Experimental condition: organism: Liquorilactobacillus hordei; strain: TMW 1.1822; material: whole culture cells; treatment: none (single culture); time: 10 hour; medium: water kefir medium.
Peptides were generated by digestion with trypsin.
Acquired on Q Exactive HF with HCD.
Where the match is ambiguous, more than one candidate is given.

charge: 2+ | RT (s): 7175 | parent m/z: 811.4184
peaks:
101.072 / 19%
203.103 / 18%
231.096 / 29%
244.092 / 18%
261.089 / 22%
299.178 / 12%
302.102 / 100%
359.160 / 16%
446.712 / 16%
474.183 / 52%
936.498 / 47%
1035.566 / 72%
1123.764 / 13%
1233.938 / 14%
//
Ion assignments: [(101.072, "imm(Q)"), (203.103, "a2"), (231.096, "b2"), (244.092, "internal-QD"), (474.183, "b4"), (936.498, "y8"), (1035.566, "y9")]
Candidate: TEQDIVAEIEYALK (90%)
Formula: C72H116N16O26; Mass error: -1.5 ppm; Intensity explained: 57%; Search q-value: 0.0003; Precursor neutral mass: 1620.822 Da